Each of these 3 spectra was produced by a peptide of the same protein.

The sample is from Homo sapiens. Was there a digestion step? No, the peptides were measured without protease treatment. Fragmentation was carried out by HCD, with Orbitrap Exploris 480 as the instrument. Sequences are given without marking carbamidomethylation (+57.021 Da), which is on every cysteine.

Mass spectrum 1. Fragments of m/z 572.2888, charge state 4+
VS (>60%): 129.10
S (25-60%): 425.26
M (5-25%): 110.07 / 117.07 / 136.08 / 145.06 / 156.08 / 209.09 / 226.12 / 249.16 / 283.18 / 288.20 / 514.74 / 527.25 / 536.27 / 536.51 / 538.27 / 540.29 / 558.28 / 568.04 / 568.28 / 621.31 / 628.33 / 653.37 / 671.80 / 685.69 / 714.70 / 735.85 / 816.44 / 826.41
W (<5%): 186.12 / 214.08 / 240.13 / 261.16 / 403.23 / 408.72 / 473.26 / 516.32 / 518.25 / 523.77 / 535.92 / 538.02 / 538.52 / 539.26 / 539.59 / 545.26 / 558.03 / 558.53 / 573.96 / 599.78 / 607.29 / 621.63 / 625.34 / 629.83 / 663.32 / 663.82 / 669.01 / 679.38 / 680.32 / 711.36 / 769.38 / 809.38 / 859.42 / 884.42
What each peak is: 110.07 imm(H); 117.07 a2; 136.08 imm(Y); 145.06 b2; 156.08 y1; 214.08 b3-H2O; 226.12 internal APG; 408.72 y6 2+; 425.26 y3; 514.74 b11 2+; 540.29 y4; 545.26 b16 3+; 558.03 y20 4+; 558.28 y20 4+ M+1; 558.53 y20 4+ M+2; 621.31 y10-NH3 2+; 628.33 y16 3+; 629.83 y10 2+; 653.37 y5; 671.80 b14 2+; 685.69 y18 3+; 714.70 y19 3+; 735.85 b15 2+; 816.44 y6
Proposed sequence: GSSGDKRAPGDQGEKYIDLRH
Reliability: 99%

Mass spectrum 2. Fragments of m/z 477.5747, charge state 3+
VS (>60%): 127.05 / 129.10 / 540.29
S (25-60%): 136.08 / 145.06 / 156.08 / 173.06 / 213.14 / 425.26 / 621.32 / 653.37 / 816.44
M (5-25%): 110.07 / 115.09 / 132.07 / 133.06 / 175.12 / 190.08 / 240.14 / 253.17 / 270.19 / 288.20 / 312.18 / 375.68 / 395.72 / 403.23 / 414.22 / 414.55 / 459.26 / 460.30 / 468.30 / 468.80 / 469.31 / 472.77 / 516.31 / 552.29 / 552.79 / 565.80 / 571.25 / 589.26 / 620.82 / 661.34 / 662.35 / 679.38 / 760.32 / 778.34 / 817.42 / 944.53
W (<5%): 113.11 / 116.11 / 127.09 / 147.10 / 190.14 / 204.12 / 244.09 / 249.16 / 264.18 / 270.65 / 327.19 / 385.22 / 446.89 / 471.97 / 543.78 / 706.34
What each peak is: 110.07 imm(H); 136.08 imm(Y); 145.06 a2; 156.08 y1; 173.06 b2; 213.14 y3 2+; 244.09 internal DQ; 270.19 internal LR; 270.65 y4 2+; 312.18 y2; 327.19 y5 2+; 385.22 internal DLR; 425.26 y3; 472.77 y7 2+; 540.29 y4; 565.80 y9 2+; 620.82 y10-H2O 2+; 621.32 y10-NH3 2+; 653.37 y5; 760.32 b7-H2O; 778.34 b7; 816.44 y6; 944.53 y7
Proposed sequence: GDQGEKYIDLRH
Reliability: 99%

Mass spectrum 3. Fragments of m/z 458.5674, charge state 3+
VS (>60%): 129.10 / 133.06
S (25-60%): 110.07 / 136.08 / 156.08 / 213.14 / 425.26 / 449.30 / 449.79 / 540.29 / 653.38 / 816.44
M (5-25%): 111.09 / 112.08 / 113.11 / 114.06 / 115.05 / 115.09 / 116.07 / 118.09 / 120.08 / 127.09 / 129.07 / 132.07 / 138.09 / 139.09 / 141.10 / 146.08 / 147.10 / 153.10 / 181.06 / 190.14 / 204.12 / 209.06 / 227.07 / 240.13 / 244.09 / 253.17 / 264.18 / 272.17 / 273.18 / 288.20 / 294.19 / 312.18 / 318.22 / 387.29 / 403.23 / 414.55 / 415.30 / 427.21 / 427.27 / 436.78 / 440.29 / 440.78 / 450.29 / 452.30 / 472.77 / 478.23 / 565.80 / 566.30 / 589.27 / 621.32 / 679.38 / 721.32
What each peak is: 110.07 imm(H); 136.08 imm(Y); 156.08 y1; 213.14 y3 2+; 227.07 b2-NH3; 244.09 b2; 312.18 y2; 425.26 y3; 472.77 y7 2+; 478.23 internal GEKY; 540.29 y4; 565.80 y9 2+; 621.32 y10-NH3 2+; 653.38 y5; 721.32 b6; 816.44 y6
Proposed sequence: DQGEKYIDLRH
Reliability: 99%

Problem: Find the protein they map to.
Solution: Cell surface glycoprotein MUC18 (MCAM, P43121).

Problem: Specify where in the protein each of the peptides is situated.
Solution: GSSGDKRAPGDQGEKYIDLRH (626-646), GDQGEKYIDLRH (635-646), DQGEKYIDLRH (636-646).

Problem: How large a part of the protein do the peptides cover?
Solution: 3% of the sequence (21 out of 646 residues).